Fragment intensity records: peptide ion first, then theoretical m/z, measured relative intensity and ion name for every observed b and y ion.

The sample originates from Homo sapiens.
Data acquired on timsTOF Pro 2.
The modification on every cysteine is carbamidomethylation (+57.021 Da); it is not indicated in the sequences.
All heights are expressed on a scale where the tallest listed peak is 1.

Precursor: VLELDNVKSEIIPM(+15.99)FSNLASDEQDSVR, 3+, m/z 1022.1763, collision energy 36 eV
274.187, 0.26 y2
476.246, 0.30 y4
604.305, 0.22 y5
620.843, 0.32 b11++
677.385, 0.50 b12++
684.356, 0.25 b6
734.339, 0.56 y13++
783.425, 0.17 b7
799.429, 0.38 b14++
807.857, 0.26 y14++
848.374, 0.30 y7
856.383, 1.00 y15++
872.963, 0.28 b15++
911.520, 0.29 b8
912.925, 0.25 y16++
916.479, 0.26 b16++
935.406, 0.22 y8
969.467, 0.50 y17++
1006.444, 0.34 y9
1030.043, 0.55 b18++
1065.561, 0.22 b19++
1119.528, 0.06 y10
1141.552, 0.19 y20++
1166.591, 0.34 b21++
1240.678, 0.38 b11
1295.141, 0.59 b23++
1320.603, 0.35 y12
1352.655, 0.06 b24++
1353.762, 0.32 b12
1362.163, 0.07 y24++
1426.685, 0.14 y25++

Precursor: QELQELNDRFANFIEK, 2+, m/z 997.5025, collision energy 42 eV
276.155, 1.00 y2
499.251, 0.85 b4
536.308, 0.79 y4
650.351, 0.16 y5
721.388, 0.66 y6
868.456, 0.54 y7
970.448, 0.55 b8
1253.627, 0.70 y10

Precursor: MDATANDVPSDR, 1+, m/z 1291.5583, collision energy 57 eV
377.178, 0.15 y3
474.231, 0.64 y4
573.299, 1.00 y5
873.406, 0.56 y8
974.454, 0.56 y9
1045.491, 0.67 y10

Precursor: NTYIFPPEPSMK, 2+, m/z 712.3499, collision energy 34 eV
379.161, 0.79 b3
462.238, 0.50 y4
492.245, 0.55 b4
639.314, 0.37 b5
736.366, 0.70 b6
785.386, 1.00 y7
833.419, 0.20 b7
932.455, 0.67 y8
1045.539, 0.37 y9
1208.602, 0.38 y10